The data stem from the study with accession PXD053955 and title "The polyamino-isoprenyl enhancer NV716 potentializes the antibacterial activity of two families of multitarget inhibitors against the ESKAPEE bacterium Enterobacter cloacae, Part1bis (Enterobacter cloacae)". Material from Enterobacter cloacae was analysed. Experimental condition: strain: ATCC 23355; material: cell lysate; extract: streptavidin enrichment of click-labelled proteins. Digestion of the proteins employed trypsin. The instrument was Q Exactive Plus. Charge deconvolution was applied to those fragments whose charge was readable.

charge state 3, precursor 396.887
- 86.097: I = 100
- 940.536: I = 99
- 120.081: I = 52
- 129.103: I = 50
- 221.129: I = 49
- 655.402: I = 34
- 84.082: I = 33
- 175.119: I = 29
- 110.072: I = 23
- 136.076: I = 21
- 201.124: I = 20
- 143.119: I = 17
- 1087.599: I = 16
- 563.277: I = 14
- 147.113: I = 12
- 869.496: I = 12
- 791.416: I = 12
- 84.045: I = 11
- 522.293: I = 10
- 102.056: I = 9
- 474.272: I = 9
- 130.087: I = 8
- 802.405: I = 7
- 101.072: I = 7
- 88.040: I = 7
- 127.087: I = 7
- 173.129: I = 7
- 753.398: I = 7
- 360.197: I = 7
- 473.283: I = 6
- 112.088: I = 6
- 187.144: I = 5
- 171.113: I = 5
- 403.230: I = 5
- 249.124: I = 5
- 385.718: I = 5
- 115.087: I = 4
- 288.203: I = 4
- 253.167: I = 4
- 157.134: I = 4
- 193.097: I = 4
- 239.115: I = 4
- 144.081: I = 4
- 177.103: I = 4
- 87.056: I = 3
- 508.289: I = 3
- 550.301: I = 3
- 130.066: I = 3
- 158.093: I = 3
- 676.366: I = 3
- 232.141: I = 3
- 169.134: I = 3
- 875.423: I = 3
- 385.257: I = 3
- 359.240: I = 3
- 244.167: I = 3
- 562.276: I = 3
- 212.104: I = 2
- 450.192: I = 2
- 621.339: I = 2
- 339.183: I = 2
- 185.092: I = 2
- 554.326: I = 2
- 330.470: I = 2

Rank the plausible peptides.
TFAVDGGRPLR - 99%

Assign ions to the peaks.
175.119: y1 | 288.203: y2 | 385.257: y3 | 655.402: y6 | 385.718: y7++ | 869.496: y8 | 940.536: y9 | 1087.599: y10 | 249.124: b2 | 158.093: y1-NH3 | 753.398: y7-NH3 | 221.129: a2 | 143.119: internal AV-CO | 171.113: internal AV | 86.097: imm(L/I) | 88.040: imm(D) | 112.088: imm(R-NH3) | 120.081: imm(F)

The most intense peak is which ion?
mz=86.097; ion=imm(L/I); description=the immonium ion of leucine or isoleucine

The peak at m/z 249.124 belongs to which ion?
m/z 249.124 represents b2, namely the first 2 residues (TF), charge 1+.